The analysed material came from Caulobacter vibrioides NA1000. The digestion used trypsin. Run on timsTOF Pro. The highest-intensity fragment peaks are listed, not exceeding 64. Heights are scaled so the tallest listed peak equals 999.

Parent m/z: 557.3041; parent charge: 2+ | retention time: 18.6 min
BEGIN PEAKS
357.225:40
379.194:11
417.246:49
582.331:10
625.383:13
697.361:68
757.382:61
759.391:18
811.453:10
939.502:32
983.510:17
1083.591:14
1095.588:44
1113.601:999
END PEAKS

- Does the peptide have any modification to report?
  No modification to report.

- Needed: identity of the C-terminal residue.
  That is arginine (R).

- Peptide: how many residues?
  Residue count: 9.

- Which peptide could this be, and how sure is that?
  #1 LSRPQDLER (99%)

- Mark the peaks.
  417.246,y3
757.382,y6
379.194,y6(2+)
357.225,b3
582.331,b5
697.361,b6
939.502,b8
1113.601,precursor

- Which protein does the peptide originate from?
  Palmitoyl-protein thioesterase ABHD10, mitochondrial (CCNA_01105, A0A0H3C5J8), residues 231 to 239.